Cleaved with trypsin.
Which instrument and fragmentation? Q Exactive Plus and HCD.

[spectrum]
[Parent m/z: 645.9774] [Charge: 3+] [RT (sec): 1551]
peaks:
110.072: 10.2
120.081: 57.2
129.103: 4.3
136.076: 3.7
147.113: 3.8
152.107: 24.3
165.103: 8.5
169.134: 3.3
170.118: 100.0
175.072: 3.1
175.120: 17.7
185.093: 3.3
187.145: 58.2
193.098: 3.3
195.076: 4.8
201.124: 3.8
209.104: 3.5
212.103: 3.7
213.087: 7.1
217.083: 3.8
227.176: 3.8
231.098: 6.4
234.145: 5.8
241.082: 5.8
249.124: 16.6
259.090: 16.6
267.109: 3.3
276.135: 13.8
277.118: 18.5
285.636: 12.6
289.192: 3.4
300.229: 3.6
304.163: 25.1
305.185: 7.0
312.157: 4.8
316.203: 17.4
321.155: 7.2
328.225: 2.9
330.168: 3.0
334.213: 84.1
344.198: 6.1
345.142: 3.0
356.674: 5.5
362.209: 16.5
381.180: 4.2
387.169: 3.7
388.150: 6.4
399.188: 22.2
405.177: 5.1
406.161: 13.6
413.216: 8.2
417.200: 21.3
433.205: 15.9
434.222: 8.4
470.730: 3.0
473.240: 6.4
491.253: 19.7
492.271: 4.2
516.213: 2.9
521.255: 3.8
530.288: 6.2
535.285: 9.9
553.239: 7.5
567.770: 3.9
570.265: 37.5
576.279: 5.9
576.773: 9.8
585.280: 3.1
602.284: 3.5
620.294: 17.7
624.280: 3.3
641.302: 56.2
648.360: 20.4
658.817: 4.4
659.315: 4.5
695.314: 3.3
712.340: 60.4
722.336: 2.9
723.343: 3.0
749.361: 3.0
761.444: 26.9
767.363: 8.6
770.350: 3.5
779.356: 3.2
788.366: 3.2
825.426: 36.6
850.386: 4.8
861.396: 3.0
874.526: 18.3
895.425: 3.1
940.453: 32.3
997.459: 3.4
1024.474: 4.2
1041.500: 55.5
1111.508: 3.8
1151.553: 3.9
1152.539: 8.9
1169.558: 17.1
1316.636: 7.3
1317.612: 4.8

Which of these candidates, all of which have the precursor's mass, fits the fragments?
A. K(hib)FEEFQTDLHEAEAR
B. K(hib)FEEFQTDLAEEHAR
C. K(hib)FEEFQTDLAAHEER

C (K(hib)FEEFQTDLAAHEER). The matched b and y ions number 21 for A, 23 for B and 27 for C.

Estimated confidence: fairly confident
Fragment assignments: 334.21 a2 | 712.34 y6 | 187.15 a1 | 120.08 Imm-F | 641.30 y5 | 1041.50 y9 | 570.27 y4 | 825.43 y7 | 940.45 y8 | 304.16 y2 | 491.25 b3 | 277.12 FE internal | 620.29 b4 | 175.12 y1 | 1169.56 y10 | 249.12 FE-CO internal | 362.21 b2 | 433.21 y3 | 276.14 FQ internal | 406.16 FEE internal | 285.64 y4(2+) | 110.07 Imm-H | 576.77 y10-NH3(2+) | 1152.54 y10-NH3 | 767.36 b5 | 413.22 y7(2+) | 553.24 y4-NH3 | 1316.64 y11 | 321.16 y5(2+) | 473.24 b3-H2O | 388.15 FEE-H2O internal | 344.20 b2-H2O | 576.28 y10-H2O(2+) | 356.67 y6(2+) | 405.18 EFQ internal | 312.16 TDL-H2O internal | 659.32 y11(2+) 13C | 658.82 y11(2+) | 1024.47 y9-NH3 | 1151.55 y10-H2O | 217.08 TD internal | 521.26 y9(2+) | 1111.51 b8 | 387.17 EFQ-H2O internal | 209.10 AH internal | 602.28 b4-H2O | 695.31 y6-NH3 | 624.28 y5-NH3 | 267.11 HE internal | 585.28 y10(2+) | 895.43 b6 | 345.14 QTD internal | 470.73 y8(2+) | 861.40 y14(2+) | 330.17 TDL internal | 723.34 y12(2+)